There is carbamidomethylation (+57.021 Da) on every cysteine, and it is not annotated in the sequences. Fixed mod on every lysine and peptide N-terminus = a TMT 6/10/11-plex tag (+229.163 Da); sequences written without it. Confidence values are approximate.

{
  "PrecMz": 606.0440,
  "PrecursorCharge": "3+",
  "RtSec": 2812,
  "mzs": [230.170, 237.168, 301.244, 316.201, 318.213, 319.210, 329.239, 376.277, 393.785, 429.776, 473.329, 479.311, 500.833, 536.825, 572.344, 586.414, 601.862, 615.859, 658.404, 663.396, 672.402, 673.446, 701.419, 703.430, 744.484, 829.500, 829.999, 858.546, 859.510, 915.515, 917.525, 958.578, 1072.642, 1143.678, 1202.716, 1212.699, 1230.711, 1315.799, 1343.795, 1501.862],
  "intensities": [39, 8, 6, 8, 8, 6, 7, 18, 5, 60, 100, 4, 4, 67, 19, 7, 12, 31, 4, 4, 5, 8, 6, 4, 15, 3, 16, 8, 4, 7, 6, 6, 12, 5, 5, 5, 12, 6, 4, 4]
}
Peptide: VKGDVDASLPK (0.99)
Calculated mass: 1815.1074 Da | Mass error: +1.5 ppm | Backbone bonds with an ion: 8 of 10 | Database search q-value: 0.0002 | Stretches of unproven order: K2-D4
Peak identities: 230.170: tag ion, 237.168: y2 2+, 301.244: a1, 329.239: b1, 376.277: y1, 429.776: b4 2+, 473.329: y2, 479.311: b5 2+, 536.825: b6 2+, 572.344: b7 2+, 586.414: y3, 615.859: b8 2+, 663.396: b9-H2O 2+, 672.402: b9 2+, 673.446: y4, 744.484: y5, 858.546: b4, 859.510: y6, 958.578: y7, 1072.642: b6, 1143.678: b7, 1202.716: a8, 1212.699: b8-H2O, 1230.711: b8, 1315.799: a9, 1343.795: b9

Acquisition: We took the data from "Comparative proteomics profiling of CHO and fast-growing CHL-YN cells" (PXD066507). Sample organism: Cricetulus griseus. Recorded for this sample: tmt channels: CHO-K1-IgG cells, CHL-YN-IgG cells, lung tissue (triplicates); fraction: 12. Digestion of the proteins employed trypsin. The instrument in this experiment was Orbitrap Fusion Lumos; ions were fragmented by HCD.